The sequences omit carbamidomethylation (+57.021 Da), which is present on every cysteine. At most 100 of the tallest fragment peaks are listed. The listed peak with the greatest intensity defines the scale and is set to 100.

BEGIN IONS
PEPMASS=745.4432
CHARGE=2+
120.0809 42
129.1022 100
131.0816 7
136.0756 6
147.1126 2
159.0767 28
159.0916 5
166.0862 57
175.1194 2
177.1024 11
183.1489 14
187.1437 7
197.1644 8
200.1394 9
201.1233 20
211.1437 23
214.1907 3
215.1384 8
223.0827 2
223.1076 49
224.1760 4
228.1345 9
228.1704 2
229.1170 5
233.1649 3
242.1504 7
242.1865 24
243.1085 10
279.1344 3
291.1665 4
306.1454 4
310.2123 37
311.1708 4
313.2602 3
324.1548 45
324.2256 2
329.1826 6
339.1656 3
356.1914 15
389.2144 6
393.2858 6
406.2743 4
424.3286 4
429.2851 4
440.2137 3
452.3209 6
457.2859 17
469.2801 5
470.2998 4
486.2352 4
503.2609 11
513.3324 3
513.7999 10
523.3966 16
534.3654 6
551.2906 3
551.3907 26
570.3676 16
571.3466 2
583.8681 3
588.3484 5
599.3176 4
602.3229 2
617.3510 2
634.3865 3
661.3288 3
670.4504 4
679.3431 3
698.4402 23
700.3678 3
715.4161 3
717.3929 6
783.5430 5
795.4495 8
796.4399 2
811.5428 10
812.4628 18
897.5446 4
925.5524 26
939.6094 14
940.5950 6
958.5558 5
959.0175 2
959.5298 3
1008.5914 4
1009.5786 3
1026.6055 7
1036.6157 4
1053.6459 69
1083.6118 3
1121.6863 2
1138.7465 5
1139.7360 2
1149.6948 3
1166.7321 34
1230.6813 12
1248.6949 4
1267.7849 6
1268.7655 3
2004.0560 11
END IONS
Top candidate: KIPLVFLQNITGF
Match confidence: 99%
Competing matches: none close
Mods: none | Formula: C73H116N16O17 | Mass error: +0.9 ppm | Bonds covered: 9 of 12 | Cleavage: one end was not made by the enzyme
What each peak is:
- 120.0809: F immonium
- 131.0816: int(TG-CO)
- 159.0767: int(TG)
- 166.0862: y1+
- 183.1489: int(IP-CO)
- 187.1437: int(IT-CO)
- 200.1394: int(NI-CO)
- 211.1437: int(IP)
- 214.1907: a2+
- 215.1384: int(IT)
- 223.1076: y2+
- 224.1760: b2-H2O+
- 228.1345: int(NI)
- 242.1504: int(LQ)
- 242.1865: b2+
- 243.1085: int(QN)
- 306.1454: y3-H2O+
- 310.2123: int(PLV)
- 311.1708: int(NIT-H2O)
- 324.1548: y3+
- 324.2256: int(IPL)
- 329.1826: int(NIT)
- 356.1914: int(LQN)
- 406.2743: b7++
- 424.3286: a4+
- 452.3209: b4+
- 469.2801: int(LQNI)
- 470.2998: b8++
- 503.2609: int(FLQN)
- 523.3966: a5+
- 534.3654: b5-NH3+
- 551.2906: y5+
- 551.3907: b5+
- 570.3676: int(PLVFL)
- 583.8681: b10++
- 634.3865: b11++
- 661.3288: y6-H2O+
- 679.3431: y6+
- 783.5430: a7+
- 811.5428: b7+
- 939.6094: b8+
- 1036.6157: b9-NH3+
- 1053.6459: b9+
- 1149.6948: b10-NH3+
- 1166.7321: b10+
- 1230.6813: y11-H2O+
- 1248.6949: y11+
- 1267.7849: b11+

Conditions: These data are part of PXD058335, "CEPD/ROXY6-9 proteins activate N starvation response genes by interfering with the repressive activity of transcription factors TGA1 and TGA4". The specimen is from Arabidopsis thaliana. Sample conditions: strain: Col-0; material: root; treatment: biotin 150 µM, 1 h; extract: streptavidin pull-down of biotinylated proteins. For digestion, trypsin was used. Spectra were acquired on Q Exactive HF. Fragment peaks have been charge-reduced to 1+ wherever their charge could be determined.